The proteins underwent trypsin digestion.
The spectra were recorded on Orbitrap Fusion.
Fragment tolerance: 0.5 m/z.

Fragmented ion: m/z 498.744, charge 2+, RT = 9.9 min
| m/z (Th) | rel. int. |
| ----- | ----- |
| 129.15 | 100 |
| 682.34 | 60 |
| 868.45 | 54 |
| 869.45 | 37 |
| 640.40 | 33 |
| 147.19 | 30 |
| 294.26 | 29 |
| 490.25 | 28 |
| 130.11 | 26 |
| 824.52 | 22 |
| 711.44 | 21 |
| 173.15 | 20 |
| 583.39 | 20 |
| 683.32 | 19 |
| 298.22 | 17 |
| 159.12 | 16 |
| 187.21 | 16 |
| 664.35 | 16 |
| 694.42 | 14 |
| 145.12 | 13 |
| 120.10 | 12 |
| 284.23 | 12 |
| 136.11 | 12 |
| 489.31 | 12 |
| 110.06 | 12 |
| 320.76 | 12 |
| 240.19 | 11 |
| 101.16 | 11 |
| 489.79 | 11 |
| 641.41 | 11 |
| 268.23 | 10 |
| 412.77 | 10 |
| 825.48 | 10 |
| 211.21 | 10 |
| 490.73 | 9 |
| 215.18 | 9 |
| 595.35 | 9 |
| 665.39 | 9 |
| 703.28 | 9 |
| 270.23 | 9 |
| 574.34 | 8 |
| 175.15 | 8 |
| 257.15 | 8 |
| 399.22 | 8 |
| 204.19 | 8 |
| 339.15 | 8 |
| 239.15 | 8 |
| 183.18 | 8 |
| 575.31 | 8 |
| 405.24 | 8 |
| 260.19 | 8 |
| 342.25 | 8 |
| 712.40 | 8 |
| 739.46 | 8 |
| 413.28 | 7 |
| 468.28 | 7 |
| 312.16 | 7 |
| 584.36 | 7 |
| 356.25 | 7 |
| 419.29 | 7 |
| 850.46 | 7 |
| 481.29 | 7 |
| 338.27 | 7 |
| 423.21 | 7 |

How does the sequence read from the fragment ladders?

Neutral precursor mass: 995.473 Da, from m/z 498.744 at charge 2+.

Series: y; read from: C-terminus; start: water plus a proton (19.018):
y1 147.19: +128.17 = K/Q
y2 294.26: +147.07 = F
y3 423.21: +128.95 = E
y5 595.35: +172.14 = perhaps A + T, or D + G (order unknown)
y6 682.34: +86.99 = S
y7 868.45: +186.11 = W
Between the last y ion and the whole peptide (MH+): 128.03 = K/Q

b ions, from the N-terminus, starting at a proton (1.007):
b? 574.34: +573.33 = a gap, left open
b? 703.28: +128.94 = E
From the final b ion to the whole peptide (MH+ minus water): 275.19 = perhaps C(+57.02) + D, or F + K/Q, or K/Q + M(+15.99) (order unknown)

Together the steps give (K/Q)WS<172.14>EF(K/Q), with each open stretch written as its mass.

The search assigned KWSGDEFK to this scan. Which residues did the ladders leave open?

The gap of 172.14 is GD, calculated 172.048.
Peptide mass: 995.471 Da (calculated).

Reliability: 99%
Interpreted peaks: y1-H2O (129.15), y6 (682.34), y7 (868.45), y7 M+1 (869.45), y1 (147.19), y2 (294.26), y6 M+1 (683.32), b2-NH3 or y5^2 (298.22), imm(W) (159.12), y6-H2O (664.35), imm(F) (120.10), a1 (101.16), p-H2O^2 (489.79), y5 (595.35), y6-H2O M+1 (665.39), b6 (703.28), b5 (574.34), y3-H2O (405.24), y3 (423.21)